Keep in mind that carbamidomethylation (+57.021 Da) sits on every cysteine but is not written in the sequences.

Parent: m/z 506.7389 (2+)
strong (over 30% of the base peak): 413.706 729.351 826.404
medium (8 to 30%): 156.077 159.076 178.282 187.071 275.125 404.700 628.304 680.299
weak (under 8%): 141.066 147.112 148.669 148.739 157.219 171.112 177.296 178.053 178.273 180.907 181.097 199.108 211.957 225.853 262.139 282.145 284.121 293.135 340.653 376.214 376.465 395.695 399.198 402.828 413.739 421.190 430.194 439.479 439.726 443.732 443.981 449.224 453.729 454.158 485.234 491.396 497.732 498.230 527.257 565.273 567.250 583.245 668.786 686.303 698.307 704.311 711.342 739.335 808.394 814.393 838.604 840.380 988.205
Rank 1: DAPTTQHDK (confidence 0.99)
PTMs: none | Molecular formula: C41H65N13O17 | Explained intensity: 69% | Bonds covered: 8 of 8 | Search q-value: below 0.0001 | Neutral mass: 1011.463 Da | Residues the ladder does not order: none
Peak annotations: 147.112 (y1), 262.139 (y2), 399.198 (y3), 527.257 (y4), 628.304 (y5), 729.351 (y6), 826.404 (y7), 413.706 (y7^2+), 449.224 (y8^2+), 187.071 (b2), 284.121 (b3), 711.342 (y6-H2O), 808.394 (y7-H2O), 404.700 (y7-H2O^2+), 159.076 (a2), 497.732 (parent-H2O^2+), 171.112 (int. PT-CO), 181.097 (int. PT-H2O), 199.108 (int. PT), 565.273 (int. PTTQH), 680.299 (int. PTTQHD)

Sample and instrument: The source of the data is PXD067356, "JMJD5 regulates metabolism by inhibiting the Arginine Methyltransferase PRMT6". Species listed for the study: Homo sapiens and Mus musculus. Experimental condition: genotype: JMJD5 catalytically dead mutant. The proteins underwent trypsin digestion. Acquisition details: instrument Orbitrap Fusion Lumos, fragmentation HCD.